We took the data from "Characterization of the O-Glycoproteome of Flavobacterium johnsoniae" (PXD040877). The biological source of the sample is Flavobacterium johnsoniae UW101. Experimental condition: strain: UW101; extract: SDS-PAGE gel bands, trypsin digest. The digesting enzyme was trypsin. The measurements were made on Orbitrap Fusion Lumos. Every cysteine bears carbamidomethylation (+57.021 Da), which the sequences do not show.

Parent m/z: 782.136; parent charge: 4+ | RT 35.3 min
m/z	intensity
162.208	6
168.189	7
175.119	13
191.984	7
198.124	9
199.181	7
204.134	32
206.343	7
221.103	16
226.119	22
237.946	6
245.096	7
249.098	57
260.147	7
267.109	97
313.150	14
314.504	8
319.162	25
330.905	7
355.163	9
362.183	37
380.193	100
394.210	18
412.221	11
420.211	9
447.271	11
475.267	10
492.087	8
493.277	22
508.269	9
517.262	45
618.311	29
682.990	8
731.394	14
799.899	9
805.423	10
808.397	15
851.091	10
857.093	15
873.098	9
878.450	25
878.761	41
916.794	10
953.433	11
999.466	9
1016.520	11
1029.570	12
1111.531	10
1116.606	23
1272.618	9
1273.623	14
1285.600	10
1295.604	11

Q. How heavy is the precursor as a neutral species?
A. From (m/z − 1.00728) × 4 we get 3124.515 Da.

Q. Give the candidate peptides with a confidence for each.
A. EHIIPQSVFDEKSPM[Oxidation]VADAHFITPTDGK (secure, 99%)

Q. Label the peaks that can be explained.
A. 204.13 -> y2; 319.16 -> y3; 420.21 -> y4; 517.26 -> y5; 618.31 -> y6; 731.39 -> y7; 508.27 -> y9++; 1272.62 -> y12; 808.40 -> y15++; 1111.53 -> y20++; 267.11 -> b2; 380.19 -> b3; 493.28 -> b4; 805.42 -> b7; 249.10 -> b2-H2O; 362.18 -> b3-H2O; 475.27 -> b4-H2O; 394.21 -> b7-H2O++; 198.12 -> int. PQ-CO; 226.12 -> int. PQ; 245.10 -> int. PM[Oxidation]; 313.15 -> int. PQS; 412.22 -> int. PQSV; 1273.62 -> y12 M+1